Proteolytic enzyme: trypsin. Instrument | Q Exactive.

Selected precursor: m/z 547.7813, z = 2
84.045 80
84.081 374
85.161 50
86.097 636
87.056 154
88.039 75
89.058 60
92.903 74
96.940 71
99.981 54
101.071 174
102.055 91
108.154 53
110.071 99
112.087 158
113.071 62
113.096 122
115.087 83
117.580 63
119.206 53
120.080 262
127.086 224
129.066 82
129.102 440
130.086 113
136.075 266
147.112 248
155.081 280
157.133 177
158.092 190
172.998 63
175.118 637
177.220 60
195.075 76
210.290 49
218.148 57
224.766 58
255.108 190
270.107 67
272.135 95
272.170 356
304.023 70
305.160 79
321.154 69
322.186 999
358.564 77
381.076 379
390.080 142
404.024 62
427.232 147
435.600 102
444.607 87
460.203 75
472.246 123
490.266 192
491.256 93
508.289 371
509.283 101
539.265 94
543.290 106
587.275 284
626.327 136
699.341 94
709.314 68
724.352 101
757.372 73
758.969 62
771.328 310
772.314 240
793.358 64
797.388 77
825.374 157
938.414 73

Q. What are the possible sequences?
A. DRVTDIGYR
Estimated confidence: very strong, 99%
Other possibilities: none in contention

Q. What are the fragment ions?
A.
| m/z | ion |
|---|---|
| 86.097 | Imm-L/I |
| 88.039 | a_1 |
| 112.087 | Imm-R-NH3 |
| 136.075 | Imm-Y |
| 158.092 | y_1-NH3 |
| 175.118 | y_1 |
| 255.108 | b_2-NH3 |
| 272.135 | b_2 |
| 321.154 | y_2-NH3 |
| 472.246 | b_4 |
| 490.266 | y_8^2+ |
| 491.256 | y_4-NH3 |
| 508.289 | y_4 |
| 539.265 | parent-NH3^2+ |
| 587.275 | b_5 |
| 724.352 | y_6 |
| 757.372 | b_7 |

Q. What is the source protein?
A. Lipoprotein (NITMOv2_3000, A0A0K2GEN5), residues 105 to 113.

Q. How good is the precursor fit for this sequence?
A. The expected m/z is 547.7831, making the error -3.3 ppm.